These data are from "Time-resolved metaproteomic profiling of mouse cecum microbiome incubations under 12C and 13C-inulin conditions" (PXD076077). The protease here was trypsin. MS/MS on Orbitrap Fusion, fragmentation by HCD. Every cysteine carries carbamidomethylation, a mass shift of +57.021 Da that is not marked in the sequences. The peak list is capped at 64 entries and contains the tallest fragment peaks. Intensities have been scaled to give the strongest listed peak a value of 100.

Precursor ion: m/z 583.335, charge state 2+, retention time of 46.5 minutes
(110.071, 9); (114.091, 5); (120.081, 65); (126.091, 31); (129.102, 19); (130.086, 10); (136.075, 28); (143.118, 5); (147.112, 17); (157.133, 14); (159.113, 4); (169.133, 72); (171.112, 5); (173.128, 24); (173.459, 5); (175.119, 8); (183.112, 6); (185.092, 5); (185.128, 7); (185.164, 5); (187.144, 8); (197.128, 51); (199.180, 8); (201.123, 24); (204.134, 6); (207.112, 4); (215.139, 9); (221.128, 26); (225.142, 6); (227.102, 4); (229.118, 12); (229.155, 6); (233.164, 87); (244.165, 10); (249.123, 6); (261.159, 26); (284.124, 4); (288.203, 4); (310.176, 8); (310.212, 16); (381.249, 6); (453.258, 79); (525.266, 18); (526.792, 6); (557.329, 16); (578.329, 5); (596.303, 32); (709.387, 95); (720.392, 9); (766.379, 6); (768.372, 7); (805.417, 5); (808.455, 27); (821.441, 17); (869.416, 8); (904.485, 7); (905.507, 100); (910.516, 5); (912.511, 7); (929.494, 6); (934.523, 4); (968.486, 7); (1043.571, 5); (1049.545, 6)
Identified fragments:
147.112: y1+ +K
310.176: y2+ +Y
525.266: y5+ +GSA
596.303: y6+ +A
709.387: y7+ +L
808.455: y8+ +V
905.507: y9+ +P
453.258: y9++
526.792: y10++ +F
261.159: b2+ +IF
129.102: y1-H2O+
130.086: y1-NH3+
233.164: a2+
157.133: int(LA-CO)
169.133: int(PV-CO)
185.128: int(LA)
197.128: int(PV)
310.212: int(PVL)
381.249: int(PVLA)
120.081: imm F
136.075: imm Y
Likeliest peptide: IFPVLAGSAYK - 99%
Calculated monoisotopic mass: 1164.6543 Da; Share of listed intensity explained: 68%; Bonds covered: 8 of 10